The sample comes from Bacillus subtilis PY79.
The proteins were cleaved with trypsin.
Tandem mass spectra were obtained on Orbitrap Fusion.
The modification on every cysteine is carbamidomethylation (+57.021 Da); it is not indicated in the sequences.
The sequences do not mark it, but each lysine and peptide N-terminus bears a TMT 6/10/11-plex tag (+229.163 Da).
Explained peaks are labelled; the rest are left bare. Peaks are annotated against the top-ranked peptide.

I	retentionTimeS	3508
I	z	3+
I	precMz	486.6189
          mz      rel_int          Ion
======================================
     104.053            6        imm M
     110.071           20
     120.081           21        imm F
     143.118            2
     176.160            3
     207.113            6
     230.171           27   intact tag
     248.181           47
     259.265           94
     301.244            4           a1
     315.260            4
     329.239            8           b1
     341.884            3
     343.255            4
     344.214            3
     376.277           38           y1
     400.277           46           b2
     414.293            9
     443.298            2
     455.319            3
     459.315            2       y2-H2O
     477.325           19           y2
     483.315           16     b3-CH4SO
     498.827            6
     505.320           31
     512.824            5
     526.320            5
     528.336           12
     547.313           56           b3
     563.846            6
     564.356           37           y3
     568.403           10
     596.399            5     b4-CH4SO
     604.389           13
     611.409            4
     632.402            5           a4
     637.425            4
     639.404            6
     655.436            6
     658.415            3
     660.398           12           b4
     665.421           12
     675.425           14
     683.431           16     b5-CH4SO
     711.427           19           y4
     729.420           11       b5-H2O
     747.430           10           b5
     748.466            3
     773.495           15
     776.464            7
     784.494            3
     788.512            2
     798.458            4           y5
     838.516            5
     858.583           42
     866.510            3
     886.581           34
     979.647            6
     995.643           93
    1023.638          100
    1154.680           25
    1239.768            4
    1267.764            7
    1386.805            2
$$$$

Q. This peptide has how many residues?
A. Residue count: 9.

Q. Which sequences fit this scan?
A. VAM[Oxidation]LSFSTK
Certainty: 0.99